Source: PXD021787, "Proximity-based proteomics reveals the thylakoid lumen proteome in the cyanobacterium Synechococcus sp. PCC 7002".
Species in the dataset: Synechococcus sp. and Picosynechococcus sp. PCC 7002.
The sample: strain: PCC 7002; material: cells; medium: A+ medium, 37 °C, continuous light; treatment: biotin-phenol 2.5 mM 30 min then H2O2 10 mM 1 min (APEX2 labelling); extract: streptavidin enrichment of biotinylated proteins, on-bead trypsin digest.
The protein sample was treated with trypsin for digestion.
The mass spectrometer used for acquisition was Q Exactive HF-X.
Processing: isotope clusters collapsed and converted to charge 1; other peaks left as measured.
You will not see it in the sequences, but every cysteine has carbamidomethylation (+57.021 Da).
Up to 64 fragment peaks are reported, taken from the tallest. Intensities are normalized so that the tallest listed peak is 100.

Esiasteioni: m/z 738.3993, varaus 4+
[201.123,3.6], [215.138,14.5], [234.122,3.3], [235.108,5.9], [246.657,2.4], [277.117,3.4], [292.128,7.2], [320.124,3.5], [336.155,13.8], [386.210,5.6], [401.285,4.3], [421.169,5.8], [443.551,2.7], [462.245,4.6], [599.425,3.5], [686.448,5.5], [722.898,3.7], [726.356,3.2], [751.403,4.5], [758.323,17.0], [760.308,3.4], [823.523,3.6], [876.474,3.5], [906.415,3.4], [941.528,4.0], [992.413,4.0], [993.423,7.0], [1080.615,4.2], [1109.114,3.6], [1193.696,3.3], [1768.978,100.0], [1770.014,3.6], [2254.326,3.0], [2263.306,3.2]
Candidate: LTSGFEVTAYIPGIGHNLQEHSVVLIR, 90%
Mods: none | Mass error: -1.1 ppm | Bond coverage: 12 of 26 | Order not shown by the fragments: L1-T2, S3-V7, T8-Y10, P12-I14, H16-N17, Q19-E20, L25-R27
Assigned peaks: 401.285 is y3 | 599.425 is y5 | 686.448 is y6 | 823.523 is y7 | 1080.615 is y9 | 1193.696 is y10 | 722.898 is y12^2 | 751.403 is y13^2 | 1768.978 is y16 | 941.528 is y17^2 | 1109.114 is y20^2 | 215.138 is b2 | 876.474 is y16-17^2 | 201.123 is internal VT | 235.108 is internal AY | 277.117 is internal FE | 292.128 is internal SGF | 336.155 is internal TAY | 421.169 is internal SGFE | 462.245 is internal PGIGH